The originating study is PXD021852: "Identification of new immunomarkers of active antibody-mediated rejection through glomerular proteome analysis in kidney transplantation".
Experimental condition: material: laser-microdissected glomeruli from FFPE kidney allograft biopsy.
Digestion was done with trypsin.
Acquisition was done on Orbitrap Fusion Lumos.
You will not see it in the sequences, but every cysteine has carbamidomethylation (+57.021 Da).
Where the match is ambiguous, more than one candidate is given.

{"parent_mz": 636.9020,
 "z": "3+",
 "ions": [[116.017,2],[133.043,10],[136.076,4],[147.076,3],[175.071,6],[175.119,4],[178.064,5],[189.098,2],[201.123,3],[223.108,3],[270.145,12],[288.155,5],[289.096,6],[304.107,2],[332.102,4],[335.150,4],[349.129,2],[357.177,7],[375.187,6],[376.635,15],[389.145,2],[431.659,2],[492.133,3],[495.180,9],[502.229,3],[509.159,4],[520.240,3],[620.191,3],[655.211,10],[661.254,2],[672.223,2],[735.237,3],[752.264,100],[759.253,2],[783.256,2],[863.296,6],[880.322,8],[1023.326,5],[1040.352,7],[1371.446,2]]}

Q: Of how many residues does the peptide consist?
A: Its length is 16 residues.

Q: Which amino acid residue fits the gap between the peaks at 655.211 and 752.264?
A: The match is proline (P): gap 97.053, residue mass 97.053.

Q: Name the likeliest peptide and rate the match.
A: SSLSYGGGCCQPCCCR (high, 99%)

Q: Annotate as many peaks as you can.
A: {"133.04": "imm C(cam)", "136.08": "imm Y", "147.08": "a(2)+", "175.07": "b(2)+", "175.12": "y(1)+", "201.12": "internal SL", "270.15": "b(3)-H2O+", "288.16": "b(3)+", "289.10": "internal CQ", "332.10": "internal GGGC", "335.15": "y(2)+", "357.18": "b(4)-H2O+", "375.19": "b(4)+", "376.64": "y(5)++", "495.18": "y(3)+", "520.24": "b(5)-H2O+", "655.21": "y(4)+", "735.24": "y(5)-NH3+", "752.26": "y(5)+", "759.25": "y(12)-NH3++", "863.30": "y(6)-NH3+", "880.32": "y(6)+", "1023.33": "y(7)-NH3+", "1040.35": "y(7)+", "1371.45": "y(11)+"}

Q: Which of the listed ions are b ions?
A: b2, b3 and b4.